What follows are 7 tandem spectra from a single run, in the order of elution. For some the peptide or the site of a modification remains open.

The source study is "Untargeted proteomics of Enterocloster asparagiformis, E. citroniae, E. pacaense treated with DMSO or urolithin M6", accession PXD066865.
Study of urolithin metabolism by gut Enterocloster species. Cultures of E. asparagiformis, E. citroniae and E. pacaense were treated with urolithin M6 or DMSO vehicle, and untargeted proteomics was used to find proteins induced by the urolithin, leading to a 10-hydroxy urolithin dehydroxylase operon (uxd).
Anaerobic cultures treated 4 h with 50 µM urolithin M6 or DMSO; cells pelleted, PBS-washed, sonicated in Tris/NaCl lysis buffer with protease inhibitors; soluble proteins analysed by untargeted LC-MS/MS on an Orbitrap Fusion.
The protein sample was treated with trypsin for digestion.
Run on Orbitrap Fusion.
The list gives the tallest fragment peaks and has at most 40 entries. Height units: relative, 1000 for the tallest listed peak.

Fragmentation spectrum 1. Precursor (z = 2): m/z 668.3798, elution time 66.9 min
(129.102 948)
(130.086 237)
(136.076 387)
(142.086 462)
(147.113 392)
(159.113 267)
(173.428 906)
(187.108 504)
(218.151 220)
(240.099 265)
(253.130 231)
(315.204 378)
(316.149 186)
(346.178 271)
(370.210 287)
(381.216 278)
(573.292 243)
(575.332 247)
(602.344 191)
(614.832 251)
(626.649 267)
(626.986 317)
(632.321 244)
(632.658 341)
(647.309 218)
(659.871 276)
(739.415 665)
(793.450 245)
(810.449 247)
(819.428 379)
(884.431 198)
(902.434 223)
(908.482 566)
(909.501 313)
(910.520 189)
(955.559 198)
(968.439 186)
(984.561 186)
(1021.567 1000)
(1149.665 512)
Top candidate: K[Carboxymethyl]KIDALVEYAK
Est. probability: 0.75
What each peak is: 129.102 y1-H2O | 130.086 y1-NH3 | 136.076 immonium Y | 147.113 y1 | 159.113 a1 | 218.151 y2 | 315.204 b2 | 381.216 y3 | 575.332 y10(2+) | 659.871 parent-NH3(2+) | 793.450 y7 | 908.482 y8 | 955.559 b8 | 1021.567 y9 | 1149.665 y10

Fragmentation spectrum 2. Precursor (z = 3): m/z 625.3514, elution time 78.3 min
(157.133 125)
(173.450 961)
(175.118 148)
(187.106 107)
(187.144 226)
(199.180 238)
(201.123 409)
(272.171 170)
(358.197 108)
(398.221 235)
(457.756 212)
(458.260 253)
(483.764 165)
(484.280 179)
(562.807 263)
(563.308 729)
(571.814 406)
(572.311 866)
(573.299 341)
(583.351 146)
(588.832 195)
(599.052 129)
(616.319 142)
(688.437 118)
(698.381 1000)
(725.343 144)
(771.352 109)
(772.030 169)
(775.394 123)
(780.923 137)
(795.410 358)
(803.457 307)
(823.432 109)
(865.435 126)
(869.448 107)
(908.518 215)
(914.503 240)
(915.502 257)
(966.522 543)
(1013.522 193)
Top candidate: RDVLVDPIYN[Deamidated]NKVVTK
Est. probability: 0.65
Runners-up: RDVLVDPIYNN[Deamidated]KVVTK - 0.10
Positional isomers that this scan does not fully resolve.
What each peak is (first sequence): 398.221 b7(2+) | 483.764 y8(2+) | 484.280 b4 | 583.351 b5 | 588.832 y10(2+) | 688.437 y6 | 698.381 b6 | 803.457 y7 | 908.518 b8 | 966.522 y8

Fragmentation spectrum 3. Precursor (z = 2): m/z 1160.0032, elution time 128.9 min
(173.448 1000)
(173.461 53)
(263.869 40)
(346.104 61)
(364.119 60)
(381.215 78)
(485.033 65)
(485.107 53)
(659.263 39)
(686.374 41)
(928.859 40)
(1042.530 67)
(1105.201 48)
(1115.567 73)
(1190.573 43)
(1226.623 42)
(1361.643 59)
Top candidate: TTC[+58.0055]FLADM[+15.9949]GDFATFNEVYAK isolated at M+1
Est. probability: 0.60
What each peak is: 346.104 b3-H2O | 364.119 b3 | 381.215 y3 | 1042.530 y9 | 1361.643 y12

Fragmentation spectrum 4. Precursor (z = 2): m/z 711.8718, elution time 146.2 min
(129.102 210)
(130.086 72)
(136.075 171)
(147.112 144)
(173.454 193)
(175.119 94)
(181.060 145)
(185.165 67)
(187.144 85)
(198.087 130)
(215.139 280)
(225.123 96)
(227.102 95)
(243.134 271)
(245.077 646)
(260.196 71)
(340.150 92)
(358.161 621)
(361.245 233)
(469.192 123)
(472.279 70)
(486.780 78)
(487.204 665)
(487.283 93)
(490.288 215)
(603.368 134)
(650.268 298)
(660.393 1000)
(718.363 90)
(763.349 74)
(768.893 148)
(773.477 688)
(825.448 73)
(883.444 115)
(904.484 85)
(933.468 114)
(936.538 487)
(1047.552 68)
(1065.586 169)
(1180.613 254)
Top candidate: [Formyl]-TIDEYLGLETLK
Est. probability: 0.85
Chemical formula: C64H103N13O23 | Error: +0.0 ppm
What each peak is: 129.102 y1-H2O | 130.086 y1-NH3 | 136.075 immonium Y | 147.112 y1 | 215.139 a2 | 225.123 b2-H2O | 243.134 b2 | 245.077 internal DE | 260.196 y2 | 340.150 b3-H2O | 358.161 b3 | 361.245 y3 | 469.192 b4-H2O | 472.279 y4-H2O | 487.204 b4 | 490.288 y4 | 603.368 y5 | 650.268 b5 | 660.393 y6 | 763.349 b6 | 773.477 y7 | 933.468 b8 | 936.538 y8 | 1065.586 y9 | 1180.613 y10

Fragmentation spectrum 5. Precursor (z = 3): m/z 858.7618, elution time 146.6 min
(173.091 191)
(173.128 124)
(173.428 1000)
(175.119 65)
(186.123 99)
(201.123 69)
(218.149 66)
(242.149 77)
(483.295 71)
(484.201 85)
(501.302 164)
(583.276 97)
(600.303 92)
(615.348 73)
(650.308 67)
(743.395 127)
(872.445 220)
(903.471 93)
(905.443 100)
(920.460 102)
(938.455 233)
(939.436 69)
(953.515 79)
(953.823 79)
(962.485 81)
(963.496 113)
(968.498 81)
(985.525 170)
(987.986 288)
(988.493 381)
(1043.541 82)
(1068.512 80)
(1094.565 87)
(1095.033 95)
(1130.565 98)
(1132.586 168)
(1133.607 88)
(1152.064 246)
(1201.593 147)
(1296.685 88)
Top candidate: TAVDNVVSEQLTYFLEQNPSVAK with a sodium ion in place of a proton (+21.982 Da); the site is not settled
Est. probability: 0.90
What each peak is: 173.091 b2 | 201.123 y2-NH3 | 218.149 y2 | 242.149 y5-H2O(2+) | 483.295 y5-H2O | 484.201 b5-NH3 | 501.302 y5 | 583.276 b6-NH3 | 600.303 b6 | 615.348 y6 | 743.395 y7 | 872.445 y8 | 938.455 y16(2+) | 968.498 y9-NH3 | 985.525 y9 | 987.986 y17(2+) | 988.493 y17(2+)+i | 1094.565 y19(2+) | 1132.586 y10 | 1152.064 y20(2+) | 1201.593 y21(2+)

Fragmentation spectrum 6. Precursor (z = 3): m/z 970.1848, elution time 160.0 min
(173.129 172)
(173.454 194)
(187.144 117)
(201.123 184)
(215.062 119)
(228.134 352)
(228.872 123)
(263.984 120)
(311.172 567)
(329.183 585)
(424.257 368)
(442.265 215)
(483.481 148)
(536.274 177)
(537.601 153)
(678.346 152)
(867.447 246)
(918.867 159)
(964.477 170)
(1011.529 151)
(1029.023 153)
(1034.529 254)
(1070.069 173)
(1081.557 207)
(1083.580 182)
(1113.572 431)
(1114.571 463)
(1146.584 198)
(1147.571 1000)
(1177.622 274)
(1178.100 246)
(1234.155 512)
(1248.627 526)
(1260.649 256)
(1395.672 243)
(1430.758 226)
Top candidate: INTILQSAFFELTGIIPAEKAN[Deamidated]ELM[Oxidation]K
Est. probability: 0.85
Chemical formula: C132H214N30O41S | Error: +0.8 ppm
What each peak is: 228.134 b2 | 311.172 b3-H2O | 329.183 b3 | 424.257 b4-H2O | 442.265 b4 | 536.274 y4 | 1034.529 y18(2+) | 1070.069 y19(2+) | 1113.572 y20(2+) | 1147.571 y10 | 1177.622 y21(2+) | 1234.155 y22(2+) | 1260.649 y11 | 1430.758 y13

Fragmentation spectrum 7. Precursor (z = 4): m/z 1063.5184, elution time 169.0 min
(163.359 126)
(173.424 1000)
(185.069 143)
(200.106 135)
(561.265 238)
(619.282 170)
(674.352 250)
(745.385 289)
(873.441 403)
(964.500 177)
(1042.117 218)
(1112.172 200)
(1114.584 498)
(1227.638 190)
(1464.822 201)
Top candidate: AQQIAQDALNQYGDKIEVIFC[+58.0055]NNDAMALGALQAIEAADR isolated at M+1
Est. probability: 0.60
What each peak is: 200.106 b2 | 561.265 y5 | 674.352 y6 | 745.385 y7 | 873.441 y8 | 1114.584 y11